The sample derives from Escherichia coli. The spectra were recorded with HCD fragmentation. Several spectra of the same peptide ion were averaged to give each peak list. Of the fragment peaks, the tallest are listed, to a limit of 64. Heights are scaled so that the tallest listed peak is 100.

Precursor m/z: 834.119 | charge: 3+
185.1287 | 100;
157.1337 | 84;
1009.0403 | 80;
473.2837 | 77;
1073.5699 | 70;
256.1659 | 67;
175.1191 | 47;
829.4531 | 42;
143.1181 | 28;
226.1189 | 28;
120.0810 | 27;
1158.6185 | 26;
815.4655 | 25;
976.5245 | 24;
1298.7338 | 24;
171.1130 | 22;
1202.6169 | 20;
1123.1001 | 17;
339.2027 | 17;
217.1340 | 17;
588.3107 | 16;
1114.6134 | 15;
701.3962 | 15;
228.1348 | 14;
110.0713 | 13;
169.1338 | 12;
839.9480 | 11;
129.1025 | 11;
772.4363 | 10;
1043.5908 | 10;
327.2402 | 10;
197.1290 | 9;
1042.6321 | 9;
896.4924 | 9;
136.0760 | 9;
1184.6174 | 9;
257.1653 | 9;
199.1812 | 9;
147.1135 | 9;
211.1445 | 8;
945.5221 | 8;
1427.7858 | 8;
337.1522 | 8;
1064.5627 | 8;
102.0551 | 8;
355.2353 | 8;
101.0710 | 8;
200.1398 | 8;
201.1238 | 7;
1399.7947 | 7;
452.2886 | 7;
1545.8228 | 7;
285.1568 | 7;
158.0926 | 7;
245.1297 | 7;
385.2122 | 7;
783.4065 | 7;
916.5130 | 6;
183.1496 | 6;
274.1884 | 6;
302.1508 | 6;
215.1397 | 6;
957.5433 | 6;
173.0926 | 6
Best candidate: ALAVEPQILLLDEPFGALDAQVR plus a sodium ion in place of a proton (+21.982 Da), site not determined
P(correct): 99%
Ions assigned: {"175.1191": "y1", "274.1884": "y2", "473.2837": "y4", "588.3107": "y5", "701.3962": "y6", "772.4363": "y7", "829.4531": "y8", "976.5245": "y9", "1073.5699": "y10", "1202.6169": "y11", "783.4065": "y14^2+", "839.9480": "y15^2+", "896.4924": "y16^2+", "1009.0403": "y18^2+", "1123.1001": "y20^2+", "1158.6185": "y21^2+", "185.1287": "b2", "256.1659": "b3", "355.2353": "b4", "1298.7338": "b12", "1427.7858": "b13", "158.0926": "y1-NH3", "257.1653": "y2-NH3", "1184.6174": "y11-H2O", "1064.5627": "y19-H2O^2+", "157.1337": "a2", "327.2402": "a4", "1399.7947": "a13", "143.1181": "int AV-CO", "171.1130": "int AV", "200.1398": "int QV-CO", "217.1340": "int PF-CO", "226.1189": "int PQ", "228.1348": "int QV", "245.1297": "int PF", "302.1508": "int PFG", "339.2027": "int PQI", "452.2886": "int PQIL", "101.0710": "imm(Q)", "102.0551": "imm(E)", "120.0810": "imm(F)"}